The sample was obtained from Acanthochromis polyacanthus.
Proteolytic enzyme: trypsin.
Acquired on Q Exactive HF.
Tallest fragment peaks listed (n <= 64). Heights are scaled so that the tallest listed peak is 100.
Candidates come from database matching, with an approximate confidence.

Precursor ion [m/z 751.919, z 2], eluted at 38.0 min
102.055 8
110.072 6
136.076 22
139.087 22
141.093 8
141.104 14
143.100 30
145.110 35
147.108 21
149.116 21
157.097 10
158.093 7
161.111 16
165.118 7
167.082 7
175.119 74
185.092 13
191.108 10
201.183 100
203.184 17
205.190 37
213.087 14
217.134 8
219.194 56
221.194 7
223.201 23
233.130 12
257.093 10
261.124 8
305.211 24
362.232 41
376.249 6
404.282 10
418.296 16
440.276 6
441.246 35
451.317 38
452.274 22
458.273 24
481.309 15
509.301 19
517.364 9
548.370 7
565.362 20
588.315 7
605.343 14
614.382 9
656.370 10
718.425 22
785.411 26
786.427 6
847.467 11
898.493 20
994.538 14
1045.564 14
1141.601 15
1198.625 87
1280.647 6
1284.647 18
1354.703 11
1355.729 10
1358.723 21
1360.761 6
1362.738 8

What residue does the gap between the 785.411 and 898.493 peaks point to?
Here the gap is 113.082, a match for leucine or isoleucine (L/I) with its residue mass of 113.084.

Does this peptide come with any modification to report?
Yes. Present: an iTRAQ 8-plex tag on the N-terminus.

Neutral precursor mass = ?
1501.823 Da. Working: subtract the proton mass 1.00728 from the m/z, then multiply by 2.

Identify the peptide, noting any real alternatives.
{"(+304.21)-GFFELFPSVR": "99%"}

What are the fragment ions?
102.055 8 imm(E)
110.072 6 none
136.076 22 none
139.087 22 none
141.093 8 none
141.104 14 none
143.100 30 none
145.110 35 none
147.108 21 none
149.116 21 none
157.097 10 none
158.093 7 y1-NH3
161.111 16 none
165.118 7 none
167.082 7 none
175.119 74 y1
185.092 13 none
191.108 10 none
201.183 100 none
203.184 17 none
205.190 37 none
213.087 14 none
217.134 8 none
219.194 56 none
221.194 7 none
223.201 23 none
233.130 12 none
257.093 10 none
261.124 8 none
305.211 24 tag ion
362.232 41 b1
376.249 6 none
404.282 10 none
418.296 16 none
440.276 6 none
441.246 35 y4-NH3
451.317 38 none
452.274 22 none
458.273 24 y4
481.309 15 a2
509.301 19 b2
517.364 9 none
548.370 7 none
565.362 20 none
588.315 7 y5-NH3
605.343 14 y5
614.382 9 none
656.370 10 b3
718.425 22 y6
785.411 26 b4
786.427 6 none
847.467 11 y7
898.493 20 b5
994.538 14 y8
1045.564 14 b6
1141.601 15 y9
1198.625 87 none
1280.647 6 none
1284.647 18 none
1354.703 11 none
1355.729 10 none
1358.723 21 none
1360.761 6 none
1362.738 8 none

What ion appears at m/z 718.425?
Ion y6 is the peak at m/z 718.425: the last 6 residues (LFPSVR), charge 1+.

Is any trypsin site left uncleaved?
Zero missed sites.

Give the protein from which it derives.
Aspartyl aminopeptidase (A0A3Q1FW35), residues 564 to 573 (other genes whose proteins hold it: 3).